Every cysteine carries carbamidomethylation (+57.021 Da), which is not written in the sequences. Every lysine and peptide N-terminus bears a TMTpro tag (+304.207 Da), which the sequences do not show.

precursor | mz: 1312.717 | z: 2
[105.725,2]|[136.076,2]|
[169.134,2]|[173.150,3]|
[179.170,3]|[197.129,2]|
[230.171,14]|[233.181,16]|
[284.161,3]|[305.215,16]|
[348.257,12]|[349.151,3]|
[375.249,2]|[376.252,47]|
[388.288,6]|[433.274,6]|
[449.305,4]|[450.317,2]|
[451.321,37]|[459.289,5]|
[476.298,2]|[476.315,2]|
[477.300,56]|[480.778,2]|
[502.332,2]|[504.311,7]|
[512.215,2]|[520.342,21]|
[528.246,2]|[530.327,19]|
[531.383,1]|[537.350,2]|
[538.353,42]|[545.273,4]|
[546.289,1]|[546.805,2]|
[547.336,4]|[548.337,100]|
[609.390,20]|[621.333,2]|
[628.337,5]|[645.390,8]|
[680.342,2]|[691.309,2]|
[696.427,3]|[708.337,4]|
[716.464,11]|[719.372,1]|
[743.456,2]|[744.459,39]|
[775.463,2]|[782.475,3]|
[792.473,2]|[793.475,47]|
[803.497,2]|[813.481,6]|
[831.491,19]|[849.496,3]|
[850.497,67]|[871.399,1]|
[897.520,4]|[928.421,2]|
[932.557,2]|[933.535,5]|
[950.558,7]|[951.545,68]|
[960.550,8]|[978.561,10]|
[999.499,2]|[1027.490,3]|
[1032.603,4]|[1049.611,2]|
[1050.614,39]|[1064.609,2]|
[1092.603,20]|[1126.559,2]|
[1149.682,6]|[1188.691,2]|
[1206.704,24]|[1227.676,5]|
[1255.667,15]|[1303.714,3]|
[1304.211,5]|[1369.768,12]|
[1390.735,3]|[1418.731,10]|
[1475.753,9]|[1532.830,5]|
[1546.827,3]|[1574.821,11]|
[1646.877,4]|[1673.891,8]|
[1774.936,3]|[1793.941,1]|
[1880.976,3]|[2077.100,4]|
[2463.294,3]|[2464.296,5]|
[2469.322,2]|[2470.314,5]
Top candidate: ATAPVSFNYYGVVTGPSASK
Posterior probability: 0.99
Mods: only the fixed ones
Elemental formula: C108[13C]14H188N24[15N]4O35
Order not fixed by the main ion series: none
Matched peaks: [(451.32, "y1"), (538.35, "y2"), (609.39, "y3"), (696.43, "y4"), (793.48, "y5"), (850.50, "y6"), (951.55, "y7"), (1050.61, "y8"), (1149.68, "y9"), (1206.70, "y10"), (1369.77, "y11"), (1532.83, "y12"), (1646.88, "y13"), (1793.94, "y14"), (1880.98, "y15"), (2077.10, "y17"), (376.25, "b1"), (477.30, "b2"), (548.34, "b3"), (645.39, "b4"), (744.46, "b5"), (831.49, "b6"), (978.56, "b7"), (1092.60, "b8"), (1255.67, "b9"), (1418.73, "b10"), (1475.75, "b11"), (1574.82, "b12"), (1673.89, "b13"), (1774.94, "b14"), (775.46, "y5-H2O"), (933.54, "y7-H2O"), (1032.60, "y8-H2O"), (1188.69, "y10-H2O"), (459.29, "b2-H2O"), (530.33, "b3-H2O"), (813.48, "b6-H2O"), (960.55, "b7-H2O"), (348.26, "a1"), (449.31, "a2"), (520.34, "a3"), (716.46, "a5"), (803.50, "a6"), (950.56, "a7"), (1064.61, "a8"), (1227.68, "a9"), (1390.74, "a10"), (1546.83, "a12"), (1303.71, "p-H2O++"), (1304.21, "p-NH3++"), (169.13, "internal PV-CO"), (197.13, "internal PV"), (284.16, "internal PVS"), (349.15, "internal SFN"), (512.22, "internal SFNY"), (545.27, "internal PVSFN"), (708.34, "internal PVSFNY"), (136.08, "imm(Y)"), (305.22, "whole tag")]

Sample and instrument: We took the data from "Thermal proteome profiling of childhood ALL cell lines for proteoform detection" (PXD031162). Sample from Homo sapiens. Experimental condition: material: cells; health: childhood B cell precursor acute lymphoblastic leukemia; extract: soluble protein after heat treatment; fraction: 56. Enzyme: trypsin. Fragmentation by HCD; spectra measured on Q Exactive HF.